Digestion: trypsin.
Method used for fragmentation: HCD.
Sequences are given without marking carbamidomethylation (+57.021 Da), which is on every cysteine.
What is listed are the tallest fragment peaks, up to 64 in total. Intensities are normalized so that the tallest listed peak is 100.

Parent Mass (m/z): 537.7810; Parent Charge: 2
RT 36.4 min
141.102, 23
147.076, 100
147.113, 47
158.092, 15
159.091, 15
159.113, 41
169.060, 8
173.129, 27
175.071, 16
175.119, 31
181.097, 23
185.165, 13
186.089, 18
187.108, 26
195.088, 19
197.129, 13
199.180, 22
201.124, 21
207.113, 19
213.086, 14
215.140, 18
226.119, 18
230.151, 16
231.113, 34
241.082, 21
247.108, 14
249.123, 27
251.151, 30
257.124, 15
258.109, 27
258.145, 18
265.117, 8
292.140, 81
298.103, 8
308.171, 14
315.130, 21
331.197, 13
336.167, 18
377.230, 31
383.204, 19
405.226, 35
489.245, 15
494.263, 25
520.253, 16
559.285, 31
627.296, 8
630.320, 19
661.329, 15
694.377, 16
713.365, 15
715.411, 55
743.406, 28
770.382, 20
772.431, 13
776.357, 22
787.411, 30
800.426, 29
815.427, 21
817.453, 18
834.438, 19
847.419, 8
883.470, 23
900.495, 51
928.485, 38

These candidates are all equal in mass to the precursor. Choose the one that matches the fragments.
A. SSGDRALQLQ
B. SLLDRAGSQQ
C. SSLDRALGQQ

Answer: C
A count of matched b and y ions gives 5 for A, 5 for B and 10 for C.

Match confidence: confident, 99%
Ions assigned: y1 = 147.076, y7 = 787.411, y8 = 900.495, y9++ = 494.263, b2 = 175.071, b5 = 559.285, b6 = 630.320, b7 = 743.406, b8 = 800.426, b9 = 928.485, y2-H2O = 257.124, y2-NH3 = 258.109, y3-NH3 = 315.130, y7-NH3 = 770.382, y8-NH3 = 883.470, a7 = 715.411, a8 = 772.431